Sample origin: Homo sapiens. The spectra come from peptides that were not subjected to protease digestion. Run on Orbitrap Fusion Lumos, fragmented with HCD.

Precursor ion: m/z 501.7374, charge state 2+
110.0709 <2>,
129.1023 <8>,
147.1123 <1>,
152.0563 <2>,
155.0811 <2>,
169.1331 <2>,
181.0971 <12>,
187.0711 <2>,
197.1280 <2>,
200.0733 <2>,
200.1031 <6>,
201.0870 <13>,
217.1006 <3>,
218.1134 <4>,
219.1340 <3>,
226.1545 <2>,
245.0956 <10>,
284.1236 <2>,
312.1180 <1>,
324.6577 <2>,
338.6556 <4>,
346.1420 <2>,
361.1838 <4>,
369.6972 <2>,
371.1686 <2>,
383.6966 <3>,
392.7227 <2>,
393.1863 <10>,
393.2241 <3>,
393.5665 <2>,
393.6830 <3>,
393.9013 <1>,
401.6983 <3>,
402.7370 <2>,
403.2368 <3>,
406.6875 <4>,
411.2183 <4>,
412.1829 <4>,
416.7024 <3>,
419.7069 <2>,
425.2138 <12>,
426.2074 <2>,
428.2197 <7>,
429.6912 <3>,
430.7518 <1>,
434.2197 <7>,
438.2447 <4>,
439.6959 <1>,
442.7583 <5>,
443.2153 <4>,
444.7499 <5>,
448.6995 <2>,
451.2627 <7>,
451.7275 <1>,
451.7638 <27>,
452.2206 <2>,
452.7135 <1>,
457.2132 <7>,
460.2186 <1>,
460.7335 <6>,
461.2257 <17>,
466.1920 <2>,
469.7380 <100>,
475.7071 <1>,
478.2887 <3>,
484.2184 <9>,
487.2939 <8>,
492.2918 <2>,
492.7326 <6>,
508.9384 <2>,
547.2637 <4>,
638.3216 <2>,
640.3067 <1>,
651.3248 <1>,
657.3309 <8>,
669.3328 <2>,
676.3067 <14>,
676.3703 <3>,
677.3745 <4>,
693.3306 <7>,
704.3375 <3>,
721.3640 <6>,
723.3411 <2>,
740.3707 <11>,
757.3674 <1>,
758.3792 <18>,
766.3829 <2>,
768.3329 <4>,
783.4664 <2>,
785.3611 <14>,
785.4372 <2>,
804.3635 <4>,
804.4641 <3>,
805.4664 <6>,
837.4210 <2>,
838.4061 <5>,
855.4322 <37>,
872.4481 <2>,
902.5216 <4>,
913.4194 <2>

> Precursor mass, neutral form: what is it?
Using (m/z − 1.00728) × 2, the mass is 1001.460 Da.

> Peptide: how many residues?
9 amino acid residues.

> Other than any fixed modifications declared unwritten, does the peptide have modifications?
Yes. Modification entry: oxidation on M1.

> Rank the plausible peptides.
M(+15.99)PTRPGEQA - high

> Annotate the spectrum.
181.0971 = b2-CH4SO | 200.1031 = y2-H2O | 201.0870 = y2-NH3 | 217.1006 = a2 | 218.1134 = y2 | 245.0956 = b2 | 284.1236 = int. PGE | 346.1420 = b3 | 393.1863 = b7(2+) | 412.1829 = int. PGEQ | 419.7069 = y8-NH3(2+) | 428.2197 = y8(2+) | 438.2447 = b4-CH4SO | 448.6995 = b8-NH3(2+) | 457.2132 = b8(2+) | 469.7380 = precursor-CH4SO(2+) | 492.7326 = precursor-H2O(2+) | 638.3216 = int. PTRPGE | 640.3067 = y6-NH3 | 657.3309 = y6 | 721.3640 = b7-CH4SO | 740.3707 = y7-H2O | 757.3674 = a7 | 758.3792 = y7 | 768.3329 = b7-NH3 | 785.3611 = b7 | 837.4210 = y8-H2O | 838.4061 = y8-NH3 | 855.4322 = y8 | 913.4194 = b8

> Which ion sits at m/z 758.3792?
m/z 758.3792 corresponds to y7, i.e. the last 7 residues (TRPGEQA), charge 1+.

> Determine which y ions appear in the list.
y2, y6, y7 and y8.

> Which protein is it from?
ADP-ribosylation factor-binding protein GGA1 (GGA1, Q9UJY5), residues 337 to 345.